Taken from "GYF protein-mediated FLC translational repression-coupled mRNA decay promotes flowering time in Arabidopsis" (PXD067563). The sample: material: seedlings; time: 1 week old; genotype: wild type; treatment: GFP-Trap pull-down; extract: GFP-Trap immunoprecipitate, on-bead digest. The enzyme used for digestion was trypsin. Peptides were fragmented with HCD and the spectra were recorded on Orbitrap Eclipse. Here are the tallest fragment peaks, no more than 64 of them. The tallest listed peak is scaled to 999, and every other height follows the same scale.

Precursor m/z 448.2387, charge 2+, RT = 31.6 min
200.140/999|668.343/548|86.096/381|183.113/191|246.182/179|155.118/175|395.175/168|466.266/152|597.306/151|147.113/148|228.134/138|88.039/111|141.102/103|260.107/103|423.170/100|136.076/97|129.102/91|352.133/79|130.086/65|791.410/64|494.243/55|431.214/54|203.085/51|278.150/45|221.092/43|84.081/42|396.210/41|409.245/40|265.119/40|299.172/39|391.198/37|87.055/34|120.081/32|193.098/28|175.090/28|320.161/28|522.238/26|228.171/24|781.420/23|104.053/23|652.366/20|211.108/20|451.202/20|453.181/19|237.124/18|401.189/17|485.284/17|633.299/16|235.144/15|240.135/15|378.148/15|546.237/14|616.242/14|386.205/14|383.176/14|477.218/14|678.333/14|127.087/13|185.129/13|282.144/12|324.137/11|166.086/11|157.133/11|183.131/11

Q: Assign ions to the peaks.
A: y1 147.113, y2 246.182, y3 409.245, y4 466.266, y5 597.306, y6 668.343, b2 228.134, b3 299.172, y1-H2O 129.102, y1-NH3 130.086, y2-H2O 228.171, b2-NH3 211.108, b3-NH3 282.144, a1 87.055, a2 200.140, int(IA-CO) 157.133, int(AM-CO) 175.090, int(IA) 185.129, int(GY-CO) 193.098, int(AM) 203.085, int(GY) 221.092, int(AMG) 260.107, int(GYV) 320.161, int(MGY) 352.133, int(AMGY) 423.170, int(MGYV) 451.202, Imm-K-NH3 84.081, Imm-L/I 86.096, Imm-M 104.053, Imm-Y 136.076

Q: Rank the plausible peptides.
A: NIAMGYVK (firm)